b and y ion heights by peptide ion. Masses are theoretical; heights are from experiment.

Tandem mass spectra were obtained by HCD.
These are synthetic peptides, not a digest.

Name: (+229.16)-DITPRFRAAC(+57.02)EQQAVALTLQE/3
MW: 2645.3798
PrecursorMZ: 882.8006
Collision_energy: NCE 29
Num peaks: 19
148.060 17 y1
276.119 64 y2
345.197 51 b1
389.203 17 y3
406.745 6 b5^2
458.281 8 b2
490.251 9 y4
558.330 8 b7^2
559.329 8 b3
773.904 32 b11^2
837.933 13 b12^2
901.962 28 b13^2
937.481 47 b14^2
987.015 62 b15^2
1022.533 100 b16^2
1079.075 59 b17^2
1129.599 66 b18^2
1151.602 15 y20^2
1186.141 26 b19^2

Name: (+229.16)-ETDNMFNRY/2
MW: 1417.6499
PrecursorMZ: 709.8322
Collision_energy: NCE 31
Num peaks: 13
182.081 5 y1
338.182 5 y2
359.213 18 b1
452.225 5 y3
575.287 82 b3
619.295 32 b8^2
689.330 47 b4
820.371 61 b5
844.377 100 y6
959.404 11 y7
967.439 29 b6
1060.452 37 y8
1081.482 18 b7

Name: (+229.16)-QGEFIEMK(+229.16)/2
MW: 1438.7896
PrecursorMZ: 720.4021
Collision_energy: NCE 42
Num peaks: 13
358.229 71 b1
376.276 61 y1
415.250 33 b2
507.316 51 y2
544.293 100 b3
636.359 32 y3
691.361 58 b4
749.443 14 y4
804.445 22 b5
896.511 8 y5
933.488 23 b6
1064.528 3 b7
1082.575 11 y7

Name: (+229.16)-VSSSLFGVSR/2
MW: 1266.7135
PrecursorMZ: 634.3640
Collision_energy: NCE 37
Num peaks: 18
175.119 48 y1
262.151 9 y2
329.239 40 b1
361.219 3 y3
416.271 15 b2
418.241 10 y4
503.303 13 b3
565.309 12 y5
590.335 51 b4
678.393 7 y6
703.419 79 b5
765.425 14 y7
850.487 32 b6
852.457 22 y8
907.509 96 b7
939.489 100 y9
1006.577 21 b8
1093.609 25 b9

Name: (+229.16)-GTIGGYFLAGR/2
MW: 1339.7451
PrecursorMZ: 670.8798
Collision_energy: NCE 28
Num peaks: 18
175.119 100 y1
232.140 19 y2
287.192 49 b1
303.178 25 y3
388.239 79 b2
416.262 13 y4
501.323 57 b3
558.345 23 b4
563.330 13 y5
615.366 23 b5
778.430 58 b6
783.415 14 y7
840.436 54 y8
925.498 72 b7
1038.582 49 b8
1054.568 23 y10
1109.619 32 b9
1166.641 35 b10

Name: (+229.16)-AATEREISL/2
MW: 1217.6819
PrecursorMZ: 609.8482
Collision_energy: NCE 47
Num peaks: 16
132.102 38 y1
219.134 55 y2
301.207 88 b1
332.218 1 y3
372.244 100 b2
379.722 70 b5^2
444.243 28 b6^2
473.292 87 b3
500.785 6 b7^2
544.301 7 b8^2
602.335 62 b4
617.362 22 y5
746.404 4 y6
847.452 5 y7
887.478 3 b6
918.489 10 y8

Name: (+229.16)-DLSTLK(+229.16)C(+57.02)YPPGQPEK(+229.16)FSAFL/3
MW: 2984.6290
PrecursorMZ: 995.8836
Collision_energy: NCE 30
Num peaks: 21
345.197 14 b1
458.281 7 b2
558.855 10 b6^2
584.334 3 y8^2
638.870 28 b7^2
646.361 3 b4
720.402 100 b8^2
725.401 3 y11^2
759.445 3 b5
768.928 14 b9^2
773.927 48 y12^2
845.966 7 b11^2
909.995 31 b12^2
941.566 3 y6
958.521 7 b13^2
1167.661 28 y8
1276.734 3 b7
1352.741 3 y10
1439.797 10 b8
1449.794 10 y11
1546.847 17 y12

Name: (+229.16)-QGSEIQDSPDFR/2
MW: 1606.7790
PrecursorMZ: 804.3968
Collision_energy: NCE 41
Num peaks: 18
175.119 21 y1
322.187 100 y2
358.229 14 b1
415.250 5 b2
437.214 2 y3
502.282 7 b3
534.267 4 y4
621.299 28 y5
631.325 29 b4
736.326 1 y6
744.409 8 b5
864.385 1 y7
872.468 4 b6
977.469 2 y8
987.494 10 b7
1074.526 2 b8
1250.565 2 y11
1286.606 2 b10